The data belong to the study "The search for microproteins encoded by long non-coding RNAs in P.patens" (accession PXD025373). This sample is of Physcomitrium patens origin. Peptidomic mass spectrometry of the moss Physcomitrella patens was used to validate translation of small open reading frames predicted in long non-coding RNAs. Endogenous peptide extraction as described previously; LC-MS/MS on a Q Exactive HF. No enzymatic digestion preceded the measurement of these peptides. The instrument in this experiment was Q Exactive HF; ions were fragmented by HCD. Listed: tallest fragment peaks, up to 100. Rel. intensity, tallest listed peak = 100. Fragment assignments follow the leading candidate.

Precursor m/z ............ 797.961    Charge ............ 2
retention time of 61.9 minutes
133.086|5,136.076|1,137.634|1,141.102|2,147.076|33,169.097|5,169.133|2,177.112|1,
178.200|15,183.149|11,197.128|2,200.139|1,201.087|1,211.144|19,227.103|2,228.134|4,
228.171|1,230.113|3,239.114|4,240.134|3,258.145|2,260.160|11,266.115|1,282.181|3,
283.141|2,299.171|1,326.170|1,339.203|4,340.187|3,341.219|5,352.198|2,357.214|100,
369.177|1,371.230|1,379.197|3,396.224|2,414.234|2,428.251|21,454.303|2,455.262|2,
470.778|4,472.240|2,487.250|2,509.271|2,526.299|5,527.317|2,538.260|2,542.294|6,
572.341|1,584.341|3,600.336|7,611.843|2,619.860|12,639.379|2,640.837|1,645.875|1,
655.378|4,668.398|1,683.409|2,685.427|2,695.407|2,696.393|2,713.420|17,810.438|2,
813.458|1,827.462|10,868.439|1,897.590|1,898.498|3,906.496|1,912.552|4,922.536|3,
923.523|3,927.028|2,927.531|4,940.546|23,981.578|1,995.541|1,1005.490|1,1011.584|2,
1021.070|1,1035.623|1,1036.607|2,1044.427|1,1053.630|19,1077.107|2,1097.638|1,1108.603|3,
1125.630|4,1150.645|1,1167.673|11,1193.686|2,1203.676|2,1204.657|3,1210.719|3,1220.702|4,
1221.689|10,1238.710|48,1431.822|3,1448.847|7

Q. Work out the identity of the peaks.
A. y3 357.21, b11 1238.71, y1 147.08, b8 940.55, y4 428.25, internal-PL 211.14, b9 1053.63, b6 713.42, b11(2+) 619.86, b10 1167.67, internal-PL-CO 183.15, y2 260.16, b7 827.46, b11-NH3 1221.69, b13 1448.85, b5 600.34, y5 542.29, internal-LIN 341.22, internal-AP 169.10, internal-IN 228.13, y6 655.38, y3-H2O 339.20, b8(2+) 470.78, a8 912.55, b11-H2O 1220.70, b2-H2O 240.13, b8-NH3 923.52, b8-H2O 922.54, y3-NH3 340.19, b10(2+) 584.34, internal-APL 282.18, a11 1210.72, internal-TQ 230.11, b13-NH3 1431.82, internal-INAP 396.22, b6-NH3 696.39, internal-AP-CO 141.10, b7-NH3 810.44, b9-NH3 1036.61, a6 685.43, b9(2+) 527.32, internal-NAP 283.14, internal-LINI 454.30, b4 487.25, internal-ETQL 472.24, b6-H2O 695.41, b2 258.15, internal-NIIN 455.26, b7(2+) 414.23, internal-IN-CO 200.14, a5 572.34, b10-NH3 1150.65, internal-INA 299.17, b9-H2O 1035.62

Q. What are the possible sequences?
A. KETQLINIINAPLQ (prob. 99%)

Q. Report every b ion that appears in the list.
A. b2, b4, b5, b6, b7, b8, b9, b10, b11 and b13.

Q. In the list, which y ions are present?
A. y1, y2, y3, y4, y5 and y6.